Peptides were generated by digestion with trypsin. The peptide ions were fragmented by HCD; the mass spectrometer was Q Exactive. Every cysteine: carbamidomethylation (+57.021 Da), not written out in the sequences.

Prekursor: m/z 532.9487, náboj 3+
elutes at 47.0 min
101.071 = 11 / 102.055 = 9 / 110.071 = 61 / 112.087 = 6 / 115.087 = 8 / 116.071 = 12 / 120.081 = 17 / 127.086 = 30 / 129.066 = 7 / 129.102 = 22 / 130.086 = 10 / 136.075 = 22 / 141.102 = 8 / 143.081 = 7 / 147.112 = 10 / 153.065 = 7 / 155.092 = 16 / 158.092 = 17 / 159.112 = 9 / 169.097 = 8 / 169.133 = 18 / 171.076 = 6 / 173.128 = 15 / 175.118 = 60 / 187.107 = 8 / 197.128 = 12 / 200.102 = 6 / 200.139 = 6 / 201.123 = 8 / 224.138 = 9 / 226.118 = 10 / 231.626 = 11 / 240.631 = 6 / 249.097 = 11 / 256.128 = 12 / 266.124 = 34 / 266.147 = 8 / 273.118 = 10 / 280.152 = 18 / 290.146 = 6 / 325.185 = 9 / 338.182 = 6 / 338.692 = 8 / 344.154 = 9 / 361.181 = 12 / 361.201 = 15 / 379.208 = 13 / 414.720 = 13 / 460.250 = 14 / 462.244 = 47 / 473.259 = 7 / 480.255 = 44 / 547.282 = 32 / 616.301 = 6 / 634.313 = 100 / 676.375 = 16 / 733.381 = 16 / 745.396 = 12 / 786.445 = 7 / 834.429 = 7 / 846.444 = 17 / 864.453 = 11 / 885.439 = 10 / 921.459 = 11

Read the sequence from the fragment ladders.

Since the precursor at m/z 532.9487 has charge 3+, its neutral mass is 1595.824 Da.

y ladder (C-terminus first), start = water + proton (19.018):
y1 175.118: +156.100 = R
y2 290.146: +115.028 = D
y3 361.181: +71.035 = A
y4 460.250: +99.069 = V
y5 547.282: +87.032 = S
y6 634.313: +87.031 = S
y7 733.381: +99.068 = V
y8 834.429: +101.048 = T
y9 921.459: +87.030 = S
Gap between the last y ion and the whole peptide (MH+): 675.37 = a gap (residues unknown)

b ladder, starting at 1.007 for a proton, read from the N-terminus:
b2 266.124: +265.117 = possibly H + Q (order not shown)
b3 379.208: +113.084 = L/I
b4 480.255: +101.047 = T
b6 676.375: +196.120 = possibly P + V (order not shown)
b8 864.453: +188.078 = possibly G + M, or S + T (order not shown)

These singly charged ions give only part of the sequence: <265.117>LT<196.120>STVSSVADR. Any L could be I.

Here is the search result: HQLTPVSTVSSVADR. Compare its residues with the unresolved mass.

- HQ: calculated 265.117, observed 265.117
- PV: calculated 196.121, observed 196.120
Its calculated mass is 1595.827 Da, and the precursor gives 1595.824.

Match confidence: 99%
Fragment annotation: 634.313 is y6+; 110.071 is imm(H); 175.118 is y1+; 462.244 is b4-H2O+; 480.255 is b4+; 266.124 is b2+; 547.282 is y5+; 169.133 is int PV-CO; 280.152 is b5-H2O++; 158.092 is y1-NH3+; 846.444 is b8-H2O+; 733.381 is y7+; 676.375 is b6+; 173.128 is int TV-CO; 361.201 is b3-H2O+; 460.250 is y4+; 379.208 is b3+; 197.128 is int PV; 361.181 is y3+; 745.396 is b7-H2O+; 864.453 is b8+; 101.071 is imm(Q); 249.097 is b2-NH3+; 231.626 is b4-H2O++; 921.459 is y9+; 273.118 is y2-NH3+; 159.112 is int VS-CO; 344.154 is y3-NH3+; 338.692 is b6++; 201.123 is int TV; 187.107 is int VS; 169.097 is int VS-H2O; 834.429 is y8+; 473.259 is b9-H2O++; 290.146 is y2+; 240.631 is b4++; 616.301 is y6-H2O+; 112.087 is imm(R-NH3)